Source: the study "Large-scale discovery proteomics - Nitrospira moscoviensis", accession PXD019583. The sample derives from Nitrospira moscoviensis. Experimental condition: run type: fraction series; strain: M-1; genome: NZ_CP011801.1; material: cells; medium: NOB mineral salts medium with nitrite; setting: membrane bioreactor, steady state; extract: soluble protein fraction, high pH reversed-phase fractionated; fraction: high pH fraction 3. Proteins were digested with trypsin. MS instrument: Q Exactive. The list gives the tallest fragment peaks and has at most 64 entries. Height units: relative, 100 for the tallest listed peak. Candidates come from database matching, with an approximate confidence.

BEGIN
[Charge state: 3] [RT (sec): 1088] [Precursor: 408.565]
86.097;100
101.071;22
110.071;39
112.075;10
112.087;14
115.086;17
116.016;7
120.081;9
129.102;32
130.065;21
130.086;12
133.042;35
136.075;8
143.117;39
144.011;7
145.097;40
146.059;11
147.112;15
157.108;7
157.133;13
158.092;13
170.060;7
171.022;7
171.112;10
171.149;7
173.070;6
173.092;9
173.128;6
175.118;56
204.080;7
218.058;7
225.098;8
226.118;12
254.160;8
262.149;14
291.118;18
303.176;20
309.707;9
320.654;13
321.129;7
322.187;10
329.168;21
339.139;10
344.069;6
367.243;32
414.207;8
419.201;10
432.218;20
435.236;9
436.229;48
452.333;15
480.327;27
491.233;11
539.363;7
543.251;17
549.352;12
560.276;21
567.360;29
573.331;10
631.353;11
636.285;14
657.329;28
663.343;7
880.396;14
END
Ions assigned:
- 175.118: y1
- 303.176: y2
- 432.218: y3
- 560.276: y4
- 657.329: y5
- 329.168: y5^2
- 254.160: b2
- 367.243: b3
- 480.327: b4
- 567.360: b5
- 157.108: y1-H2O
- 158.092: y1-NH3
- 414.207: y3-H2O
- 543.251: y4-NH3
- 320.654: y5-NH3^2
- 549.352: b5-H2O
- 452.333: a4
- 539.363: a5
- 86.097: immonium L/I
- 101.071: immonium Q
- 112.087: immonium R-NH3
Assignment: RPLLSPQEQR, 99%
Molecular formula: C52H90N18O16
Theoretical neutral mass: 1222.6782 Da
Intensity explained: 44%
From protein: Transcriptional regulatory protein DevR (DosR) (devR, A0A0K2G7M3)
Species: Nitrospira moscoviensis
Measured neutral mass: 1222.673 Da
Order not fixed by the main ion series: R1-P2